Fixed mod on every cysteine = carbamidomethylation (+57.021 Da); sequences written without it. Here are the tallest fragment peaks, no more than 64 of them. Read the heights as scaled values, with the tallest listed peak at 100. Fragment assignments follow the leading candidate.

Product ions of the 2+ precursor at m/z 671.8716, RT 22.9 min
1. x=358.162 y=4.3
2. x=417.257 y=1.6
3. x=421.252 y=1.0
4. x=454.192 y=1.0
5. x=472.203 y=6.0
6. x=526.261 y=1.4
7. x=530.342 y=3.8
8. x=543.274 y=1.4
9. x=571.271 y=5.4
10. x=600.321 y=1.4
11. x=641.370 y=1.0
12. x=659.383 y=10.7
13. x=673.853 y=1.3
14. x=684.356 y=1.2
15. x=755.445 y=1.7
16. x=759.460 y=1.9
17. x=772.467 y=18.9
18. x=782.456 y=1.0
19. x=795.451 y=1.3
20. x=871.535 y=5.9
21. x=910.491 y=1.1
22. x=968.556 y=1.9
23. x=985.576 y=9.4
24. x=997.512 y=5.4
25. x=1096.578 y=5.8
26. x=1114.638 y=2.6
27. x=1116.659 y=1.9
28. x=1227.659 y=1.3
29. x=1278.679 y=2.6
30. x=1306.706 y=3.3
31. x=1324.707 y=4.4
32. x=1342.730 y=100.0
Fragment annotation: 772.47 y(7)+, 871.54 y(8)+ +V, 985.58 y(9)+ +N, 358.16 b(3)+ +IDE, 472.20 b(4)+ +N, 571.27 b(5)+ +V, 755.45 y(7)-NH3+, 968.56 y(9)-NH3+, 454.19 b(4)-H2O+, 543.27 a(5)+, 1342.73 parent+
Proposed peptides:
1. IDENVNNGVLKK, strong, 90%
PTMs: none
Precursor mass error: +2.5 ppm
Intensity explained: 74%
Protein: DDB1 and CUL4 associated factor 8 like (Dcaf8l, A2AHY8)
Location: 524-535
Taxon: Mus musculus
Observed mass: 1341.729 Da
Order not shown by the fragments: I1-E3, N6-K12

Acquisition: Derived from Mus musculus. Brain tissue sonicated in urea/SDS lysis buffer, lipid and nucleic acid removal, pre-clearing, enrichment of azide-labelled proteins on DBCO agarose beads, digestion, desalting; nanoElute C18 25 cm, 32 min gradient, timsTOF Pro DDA-PASEF. Conditions of this sample: extract: BONCAT-labelled protein enrichment (DBCO beads). Protease: trypsin. Run on timsTOF Pro.